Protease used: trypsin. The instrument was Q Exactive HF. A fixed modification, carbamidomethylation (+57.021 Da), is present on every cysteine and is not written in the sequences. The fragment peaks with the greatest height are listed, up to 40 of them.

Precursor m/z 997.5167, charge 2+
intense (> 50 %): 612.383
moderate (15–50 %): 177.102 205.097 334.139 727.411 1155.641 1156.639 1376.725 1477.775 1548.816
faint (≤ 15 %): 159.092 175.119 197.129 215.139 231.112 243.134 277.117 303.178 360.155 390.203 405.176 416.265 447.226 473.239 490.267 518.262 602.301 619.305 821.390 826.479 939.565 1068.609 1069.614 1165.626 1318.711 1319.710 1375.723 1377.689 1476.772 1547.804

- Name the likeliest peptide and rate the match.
  GFELATGYSELVDPVIQR
Assignment confidence: secure, 99%

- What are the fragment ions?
  175.119,y(1)
303.178,y(2)
416.265,y(3)
612.383,y(5)
727.411,y(6)
826.479,y(7)
939.565,y(8)
1068.609,y(9)
1155.641,y(10)
1318.711,y(11)
1375.723,y(12)
1476.772,y(13)
1547.804,y(14)
205.097,b(2)
334.139,b(3)
447.226,b(4)
518.262,b(5)
619.305,b(6)
821.390,b(8)-H2O
177.102,a(2)
490.267,a(5)
197.129,PV internal
215.139,EL-CO internal
243.134,EL internal
277.117,FE internal
390.203,FEL internal
1069.614,y(9) isotope
1156.639,y(10) isotope

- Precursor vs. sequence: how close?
  Computed m/z 997.5151, giving +1.6 ppm error.